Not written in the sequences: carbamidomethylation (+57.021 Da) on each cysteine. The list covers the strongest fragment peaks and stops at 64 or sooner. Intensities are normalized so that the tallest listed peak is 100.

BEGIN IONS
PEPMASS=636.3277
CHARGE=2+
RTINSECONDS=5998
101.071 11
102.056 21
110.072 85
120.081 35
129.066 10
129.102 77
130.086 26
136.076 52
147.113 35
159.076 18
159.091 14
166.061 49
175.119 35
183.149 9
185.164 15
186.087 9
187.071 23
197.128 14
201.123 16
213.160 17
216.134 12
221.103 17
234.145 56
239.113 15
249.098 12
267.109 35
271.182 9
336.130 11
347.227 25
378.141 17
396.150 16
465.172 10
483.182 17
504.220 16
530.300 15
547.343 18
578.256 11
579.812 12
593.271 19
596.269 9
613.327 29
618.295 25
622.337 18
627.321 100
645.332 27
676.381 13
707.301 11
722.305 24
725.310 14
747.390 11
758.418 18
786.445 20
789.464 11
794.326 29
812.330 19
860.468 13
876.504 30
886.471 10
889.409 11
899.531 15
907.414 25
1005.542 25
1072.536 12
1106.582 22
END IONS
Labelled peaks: 102.056 -> immonium E | 110.072 -> immonium H | 129.102 -> y1-H2O+ | 130.086 -> y1-NH3+ | 147.113 -> y1+ | 166.061 -> b1+ | 201.123 -> SL internal | 216.134 -> y2-H2O+ | 234.145 -> y2+ | 239.113 -> a2+ | 249.098 -> b2-H2O+ | 267.109 -> b2+ | 347.227 -> y3+ | 378.141 -> b3-H2O+ | 396.150 -> b3+ | 465.172 -> b4-H2O+ | 483.182 -> b4+ | 547.343 -> y5+ | 578.256 -> b5-H2O+ | 596.269 -> b5+ | 627.321 -> p-H2O++ | 676.381 -> y6+ | 707.301 -> b6-H2O+ | 725.310 -> b6+ | 789.464 -> y7+ | 794.326 -> b7-H2O+ | 812.330 -> b7+ | 876.504 -> y8+ | 907.414 -> b8-H2O+ | 1005.542 -> y9+ | 1106.582 -> y10+
First choice: (+27.99)-HTESLESLLSK (0.90)
Chemical formula: C54H90N14O21
Calculated mass: 1270.6405 Da
Intensity explained: 59%
Neutral mass: 1270.641 Da
Stretches of unproven order: none

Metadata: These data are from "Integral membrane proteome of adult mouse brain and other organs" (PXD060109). The sample under study is from Mus musculus. Recorded for this sample: genotype: wild type; material: heart; extract: integral membrane fraction (carbonate-extracted); time: adult. Digested with trypsin.